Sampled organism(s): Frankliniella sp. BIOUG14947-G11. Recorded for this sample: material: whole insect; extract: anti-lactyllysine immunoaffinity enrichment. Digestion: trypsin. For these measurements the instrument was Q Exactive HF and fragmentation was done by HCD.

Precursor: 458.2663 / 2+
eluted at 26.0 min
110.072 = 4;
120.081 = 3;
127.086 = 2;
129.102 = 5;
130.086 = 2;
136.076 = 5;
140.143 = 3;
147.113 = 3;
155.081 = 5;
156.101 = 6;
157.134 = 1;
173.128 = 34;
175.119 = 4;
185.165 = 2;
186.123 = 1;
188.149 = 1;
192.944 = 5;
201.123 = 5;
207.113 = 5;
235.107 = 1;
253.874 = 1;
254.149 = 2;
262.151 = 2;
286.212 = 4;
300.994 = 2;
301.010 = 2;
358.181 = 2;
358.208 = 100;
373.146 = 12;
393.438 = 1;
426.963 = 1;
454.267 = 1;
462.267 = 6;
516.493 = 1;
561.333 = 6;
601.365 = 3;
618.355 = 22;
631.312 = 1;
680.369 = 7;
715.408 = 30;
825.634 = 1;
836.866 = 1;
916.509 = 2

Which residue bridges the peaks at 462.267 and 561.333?
A residue mass of 99.068, that of valine (V), matches the observed gap of 99.066.

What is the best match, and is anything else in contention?
SLPGVK(+72.02)SR
ID confidence: fairly confident

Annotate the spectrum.
int PG-28 127.086
int PG 155.081
a2 173.128
y1 175.119
b2 201.123
int PGV 254.149
y2 262.151
y6^2 358.208
b5 454.267
y3 462.267
y4 561.333
y5 618.355
y6 715.408

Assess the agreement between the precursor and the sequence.
Theoretical m/z = 458.2665, thus error = -0.5 ppm.

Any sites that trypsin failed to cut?
There are none.

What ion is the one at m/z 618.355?
The signal at m/z 618.355 is annotated y5: the last 5 residues (GVKSR), charge 1+.